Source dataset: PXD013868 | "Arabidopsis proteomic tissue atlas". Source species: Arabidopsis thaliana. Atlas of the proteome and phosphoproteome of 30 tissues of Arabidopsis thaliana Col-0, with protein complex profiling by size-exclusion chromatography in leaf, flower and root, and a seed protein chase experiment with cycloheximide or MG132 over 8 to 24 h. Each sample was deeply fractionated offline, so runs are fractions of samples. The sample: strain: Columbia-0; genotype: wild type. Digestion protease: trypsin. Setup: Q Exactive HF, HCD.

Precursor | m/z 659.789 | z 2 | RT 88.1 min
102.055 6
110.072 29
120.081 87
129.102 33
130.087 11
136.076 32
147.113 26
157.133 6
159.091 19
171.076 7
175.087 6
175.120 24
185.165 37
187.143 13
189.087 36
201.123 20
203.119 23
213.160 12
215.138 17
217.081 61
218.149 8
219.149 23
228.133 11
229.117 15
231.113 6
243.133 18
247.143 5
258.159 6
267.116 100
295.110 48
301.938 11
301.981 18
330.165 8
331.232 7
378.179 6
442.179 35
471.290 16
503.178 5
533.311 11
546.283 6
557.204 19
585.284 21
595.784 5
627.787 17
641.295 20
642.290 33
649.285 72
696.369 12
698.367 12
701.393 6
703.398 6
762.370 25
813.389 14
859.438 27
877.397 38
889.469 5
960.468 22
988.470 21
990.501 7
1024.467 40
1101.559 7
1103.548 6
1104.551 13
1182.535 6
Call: M[Oxidation]FFDLPM[Oxidation]EEK
Assignment confidence: 99%
Chemical formula: C59H87N11O19S2
Explained intensity: 48%
Bonds covered: 5 of 9
Measured neutral mass: 1317.563 Da
Order not fixed by the main ion series: M1-F2, P6-E9
Marked peaks:
102.055 6 imm(E)
110.072 29 ?
120.081 87 imm(F)
129.102 33 y1-H2O
130.087 11 y1-NH3
136.076 32 ?
147.113 26 y1
157.133 6 ?
159.091 19 ?
171.076 7 ?
175.087 6 ?
175.120 24 ?
185.165 37 ?
187.143 13 ?
189.087 36 ?
201.123 20 ?
203.119 23 ?
213.160 12 ?
215.138 17 ?
217.081 61 ?
218.149 8 ?
219.149 23 ?
228.133 11 ?
229.117 15 ?
231.113 6 b2-CH4SO
243.133 18 ?
247.143 5 ?
258.159 6 ?
267.116 100 a2
295.110 48 b2
301.938 11 ?
301.981 18 ?
330.165 8 ?
331.232 7 ?
378.179 6 b3-CH4SO
442.179 35 b3
471.290 16 ?
503.178 5 PM[Oxidation]EE internal
533.311 11 ?
546.283 6 ?
557.204 19 b4
585.284 21 y5-CH4SO
595.784 5 ?
627.787 17 prec-CH4SO++
641.295 20 ?
642.290 33 ?
649.285 72 y5
696.369 12 ?
698.367 12 y6-CH4SO
701.393 6 ?
703.398 6 ?
762.370 25 y6
813.389 14 ?
859.438 27 ?
877.397 38 y7
889.469 5 ?
960.468 22 y8-CH4SO
988.470 21 ?
990.501 7 ?
1024.467 40 y8
1101.559 7 ?
1103.548 6 ?
1104.551 13 ?
1182.535 6 ?
Likely interfering peptide: SEIEYYAMLAK, charge 2, m/z 659.32; its peaks: b2 = 217.081, y2 = 218.149, b3 = 330.165, y3 = 331.232, y5 = 533.311, y6 = 696.369, y7 = 859.438, y9 = 1101.559